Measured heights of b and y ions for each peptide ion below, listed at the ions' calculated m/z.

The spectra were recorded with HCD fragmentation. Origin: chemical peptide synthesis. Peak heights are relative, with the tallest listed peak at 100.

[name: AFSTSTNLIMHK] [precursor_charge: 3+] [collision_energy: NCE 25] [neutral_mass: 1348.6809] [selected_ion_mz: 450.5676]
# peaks
147.113|8 y1
219.113|31 b2
264.652|2 y4²⁺
284.172|17 y2
306.145|3 b3
321.194|1 y5²⁺
378.215|2 y6²⁺
415.212|28 y3
428.739|5 y7²⁺
472.255|28 y8²⁺
522.779|24 y9²⁺
528.296|25 y4
566.295|100 y10²⁺
639.829|11 y11²⁺
641.380|11 y5
755.423|15 y6
856.471|13 y7
943.503|28 y8
1044.551|3 y9

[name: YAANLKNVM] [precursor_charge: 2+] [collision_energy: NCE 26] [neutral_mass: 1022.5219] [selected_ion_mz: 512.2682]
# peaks
150.058|53 y1
235.108|87 b2
249.127|10 y2
306.145|15 b3
363.170|2 y3
388.208|9 b7²⁺
395.218|5 y7²⁺
420.188|7 b4
430.737|2 y8²⁺
437.743|11 b8²⁺
491.265|23 y4
533.272|10 b5
604.349|17 y5
661.367|9 b6
718.392|30 y6
775.410|43 b7
789.429|100 y7
860.466|29 y8
874.478|47 b8

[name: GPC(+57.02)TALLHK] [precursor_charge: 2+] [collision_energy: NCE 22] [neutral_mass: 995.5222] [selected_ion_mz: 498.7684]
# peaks
147.113|41 y1
155.081|39 b2
284.172|45 y2
315.112|75 b3
397.256|33 y3
416.160|9 b4
421.731|29 y7²⁺
470.258|54 y8²⁺
510.340|35 y4
581.377|52 y5
600.281|8 b6
682.425|100 y6
713.365|22 b7
842.455|87 y7
850.424|47 b8

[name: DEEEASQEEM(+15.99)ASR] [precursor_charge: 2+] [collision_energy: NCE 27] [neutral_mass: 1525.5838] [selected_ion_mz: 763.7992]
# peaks
175.119|10 y1
245.077|56 b2
262.151|16 y2
333.188|18 y3
374.119|47 b3
433.687|2 y7²⁺
477.203|4 y8²⁺
480.223|15 y4
503.162|37 b4
512.722|4 y9²⁺
574.199|20 b5
577.243|2 y10²⁺
609.266|28 y5
641.764|8 y11²⁺
661.231|8 b6
738.309|45 y6
789.290|3 b7
866.367|36 y7
918.332|10 b8
953.399|100 y8
1024.436|68 y9
1047.375|3 b9
1153.479|30 y10
1194.410|2 b10
1265.447|2 b11
1282.522|12 y11
1352.479|2 b12

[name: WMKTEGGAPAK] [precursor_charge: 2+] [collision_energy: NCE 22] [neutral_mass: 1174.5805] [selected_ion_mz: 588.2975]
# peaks
147.113|12 y1
315.203|13 y3
318.127|15 b2
429.738|41 y9²⁺
446.222|4 b3
495.258|11 y10²⁺
500.283|6 y6
515.245|100 b10²⁺
547.270|14 b4
629.325|11 y7
730.373|41 y8
858.468|49 y9
861.392|12 b8
989.508|4 y10
1029.482|4 b10

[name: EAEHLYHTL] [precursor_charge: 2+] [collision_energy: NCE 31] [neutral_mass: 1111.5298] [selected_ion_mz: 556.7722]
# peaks
132.102|16 y1
201.087|31 b2
233.150|100 y2
370.208|46 y3
392.211|33 y6²⁺
440.701|76 b7²⁺
467.188|35 b4
491.225|71 b8²⁺
533.272|32 y4
580.273|50 b5
646.356|32 y5
743.336|59 b6
783.415|33 y6
880.395|24 b7

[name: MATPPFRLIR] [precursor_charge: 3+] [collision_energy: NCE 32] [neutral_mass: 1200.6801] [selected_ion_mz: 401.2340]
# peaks
175.119|34 y1
203.085|15 b2
288.203|2 y2
304.133|4 b3
352.732|2 y5²⁺
401.258|36 y6²⁺
449.785|100 y7²⁺
500.309|47 y8²⁺
535.827|66 y9²⁺
704.457|1 y5
801.509|9 y6
898.562|3 y7

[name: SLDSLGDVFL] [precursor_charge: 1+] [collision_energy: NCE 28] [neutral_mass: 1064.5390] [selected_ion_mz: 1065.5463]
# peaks
201.123|23 b2
279.170|26 y2
316.150|39 b3
378.239|5 y3
403.182|48 b4
516.266|32 b5
573.288|20 b6
663.371|5 y6
688.315|100 b7
750.403|5 y7
787.383|79 b8
934.452|22 b9

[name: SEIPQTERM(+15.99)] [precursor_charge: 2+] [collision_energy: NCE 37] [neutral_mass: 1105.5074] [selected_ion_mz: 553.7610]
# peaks
166.053|21 y1
217.082|100 b2
322.154|4 y2
330.166|3 b3
389.182|52 y6²⁺
451.197|4 y3
552.245|35 y4
680.303|25 y5
777.356|86 y6
890.440|4 y7

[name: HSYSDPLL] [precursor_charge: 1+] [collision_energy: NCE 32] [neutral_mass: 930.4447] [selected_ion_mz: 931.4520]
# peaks
225.098|58 b2
245.186|2 y2
342.239|20 y3
388.162|17 b3
457.266|3 y4
475.194|9 b4
590.221|100 b5
687.273|3 b6
707.361|1 y6
800.357|12 b7

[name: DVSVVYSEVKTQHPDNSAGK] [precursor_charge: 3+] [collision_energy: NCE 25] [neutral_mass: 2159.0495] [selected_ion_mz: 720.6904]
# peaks
147.113|2 y1
204.134|2 y2
215.103|20 b2
302.135|21 b3
344.667|1 y7²⁺
362.203|2 y4
401.203|17 b4
413.196|3 y8²⁺
476.246|4 y5
500.271|12 b5
527.749|3 y10²⁺
591.797|5 y11²⁺
641.331|6 y12²⁺
688.326|24 y7
705.852|7 y13²⁺
736.873|3 b13²⁺
749.368|36 y14²⁺
750.367|8 b7
825.385|7 y8
830.900|98 y15²⁺
842.912|2 b15²⁺
879.409|1 b8
880.434|100 y16²⁺
929.968|22 y17²⁺
953.444|1 y9
973.484|62 y18²⁺
1054.491|5 y10
1182.586|2 y11

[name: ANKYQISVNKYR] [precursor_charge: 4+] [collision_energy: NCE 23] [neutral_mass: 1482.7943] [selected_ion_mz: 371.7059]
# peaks
175.119|2 y1
186.087|2 b2
233.642|1 y3²⁺
256.145|1 y6³⁺
290.664|6 y4²⁺
303.156|2 b5²⁺
338.182|8 y2
340.198|6 y5²⁺
383.714|54 y6²⁺
390.880|1 y9³⁺
433.579|31 y10³⁺
437.235|6 b11³⁺
440.256|29 y7²⁺
471.593|100 y11³⁺
477.246|6 b4
504.285|5 y8²⁺
580.320|18 y4
585.817|21 y9²⁺
605.304|5 b5
649.864|2 y10²⁺
655.349|2 b11²⁺
679.389|5 y5
766.421|7 y6
879.505|1 y7